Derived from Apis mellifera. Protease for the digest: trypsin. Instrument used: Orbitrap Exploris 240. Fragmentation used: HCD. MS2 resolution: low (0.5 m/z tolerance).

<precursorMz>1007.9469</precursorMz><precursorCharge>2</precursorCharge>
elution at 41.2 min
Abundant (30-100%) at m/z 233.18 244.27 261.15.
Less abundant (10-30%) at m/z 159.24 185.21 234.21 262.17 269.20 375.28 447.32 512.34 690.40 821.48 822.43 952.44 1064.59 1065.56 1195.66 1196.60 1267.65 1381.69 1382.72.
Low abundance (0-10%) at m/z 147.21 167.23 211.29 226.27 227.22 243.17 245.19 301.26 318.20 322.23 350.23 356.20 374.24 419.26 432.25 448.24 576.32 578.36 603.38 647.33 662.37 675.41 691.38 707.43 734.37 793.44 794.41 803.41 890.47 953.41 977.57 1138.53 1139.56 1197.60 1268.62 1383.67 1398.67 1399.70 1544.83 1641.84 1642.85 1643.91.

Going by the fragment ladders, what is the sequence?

At charge 2+, a precursor m/z of 1007.9469 gives a neutral mass of 2013.879 Da.

y-ion ladder, read starting at the C-terminus, from H2O plus a proton (19.018):
y1 147.21: +128.19 = K/Q
y2 244.27: +97.06 = P
y3 375.28: +131.01 = M
y4 512.34: +137.06 = H
y5 675.41: +163.07 = Y
y7 890.47: +215.06 = possibly K/Q + S, or N + T
y8 977.57: +87.10 = S
y9 1064.59: +87.02 = S
y10 1195.66: +131.07 = M
y11 1381.69: +186.03 = W
y12 1544.83: +163.14 = Y
y13 1641.84: +97.01 = P
From: last y ion; to: whole peptide (MH+); difference: 373.05 = a gap, left open

b series (read from the N-terminus; start 1.007, a proton):
b2 261.15: +260.14 = possibly E + M, or F + L/I, or L/I + M(+15.99), or P + Y
b3 374.24: +113.09 = L/I

Reading, N- to C-terminus: <gap 260.14>LPYWMSS<gap 215.06>YHMP(K/Q) (unresolved stretches are given as masses). L stands for leucine or isoleucine, which have the same mass.

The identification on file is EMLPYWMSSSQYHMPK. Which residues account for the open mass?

EM accounts for the 260.14 gap (calc. 260.083).
SQ accounts for the 215.06 gap (calc. 215.091).
Calculated mass 2013.879 Da; observed 2013.879 Da.

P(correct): 99%
Peak annotations: y1 at 147.21 | immonium W at 159.24 | y2-H2O at 226.27 | a2 at 233.18 | b2-H2O at 243.17 | y2 at 244.27 | b2 at 261.15 | b3-H2O at 356.20 | b3 at 374.24 | y3 at 375.28 | y4 at 512.34 | y5 at 675.41 | y13^2 at 821.48 | y7 at 890.47 | y8 at 977.57 | y9 at 1064.59 | y9 iso1 at 1065.56 | y10 at 1195.66 | y10 iso1 at 1196.60 | y11 at 1381.69 | y11 iso1 at 1382.72 | y12 at 1544.83 | y13 at 1641.84 | y13 iso1 at 1642.85